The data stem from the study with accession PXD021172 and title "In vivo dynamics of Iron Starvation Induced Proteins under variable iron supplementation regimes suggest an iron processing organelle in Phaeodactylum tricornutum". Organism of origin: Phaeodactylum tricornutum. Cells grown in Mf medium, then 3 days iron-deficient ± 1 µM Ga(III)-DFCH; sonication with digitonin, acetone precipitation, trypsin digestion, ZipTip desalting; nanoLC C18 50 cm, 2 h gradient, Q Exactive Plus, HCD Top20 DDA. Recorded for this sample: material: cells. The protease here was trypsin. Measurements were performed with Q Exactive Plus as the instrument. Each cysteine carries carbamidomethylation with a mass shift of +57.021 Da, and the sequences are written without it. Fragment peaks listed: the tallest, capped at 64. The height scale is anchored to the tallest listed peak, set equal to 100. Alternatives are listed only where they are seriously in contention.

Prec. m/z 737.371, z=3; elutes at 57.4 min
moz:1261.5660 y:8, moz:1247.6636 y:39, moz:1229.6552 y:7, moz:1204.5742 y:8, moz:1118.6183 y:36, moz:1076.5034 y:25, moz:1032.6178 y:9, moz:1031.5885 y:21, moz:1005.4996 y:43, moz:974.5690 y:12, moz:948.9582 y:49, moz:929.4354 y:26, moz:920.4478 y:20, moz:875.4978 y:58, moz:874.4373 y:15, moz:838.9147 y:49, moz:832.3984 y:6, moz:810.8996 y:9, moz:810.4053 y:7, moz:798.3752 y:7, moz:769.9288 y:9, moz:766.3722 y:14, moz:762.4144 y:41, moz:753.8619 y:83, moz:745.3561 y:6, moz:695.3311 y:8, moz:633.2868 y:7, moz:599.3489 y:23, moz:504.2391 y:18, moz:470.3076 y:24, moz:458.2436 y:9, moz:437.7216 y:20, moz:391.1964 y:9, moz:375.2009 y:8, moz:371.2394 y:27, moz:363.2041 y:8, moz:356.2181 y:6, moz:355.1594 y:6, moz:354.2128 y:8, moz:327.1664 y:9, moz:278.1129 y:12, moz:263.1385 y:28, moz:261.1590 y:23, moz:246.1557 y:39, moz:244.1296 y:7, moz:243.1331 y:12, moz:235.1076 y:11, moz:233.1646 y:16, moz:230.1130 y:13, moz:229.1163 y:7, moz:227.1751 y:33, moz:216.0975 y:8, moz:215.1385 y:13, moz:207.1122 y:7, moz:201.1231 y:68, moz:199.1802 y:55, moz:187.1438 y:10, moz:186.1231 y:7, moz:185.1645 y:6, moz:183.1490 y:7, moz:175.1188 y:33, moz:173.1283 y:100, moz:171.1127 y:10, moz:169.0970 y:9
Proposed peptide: TVLGYGLPATFTDVRDEEAR
Assignment confidence: good, 90%
Calculated mass: 2209.1015 Da; Share of listed intensity explained: 46%; Cleavages seen: 11 of 19; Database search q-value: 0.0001; Protein match: glutamate--tRNA ligase (GluRS_2, B7GCT6); Neutral mass: 2209.091 Da; Order not shown by the fragments: T1-V2, P8-D13, V14-D16
Peak annotations: y1+ at 175.1188, y2+ at 246.1557, y3+ at 375.2009, y4+ at 504.2391, y7+ at 874.4373, y7++ at 437.7216, y13++ at 753.8619, y14++ at 810.4053, y15++ at 838.9147, y16++ at 920.4478, y17++ at 948.9582, y18++ at 1005.4996, b2+ at 201.1231, y13-NH3++ at 745.3561, a2+ at 173.1283, internal-PA at 169.0970, internal-LG at 171.1127, internal-GYG at 278.1129, internal-LGYG at 391.1964, internal-PATFTD at 633.2868, y14++ isotope at 810.8996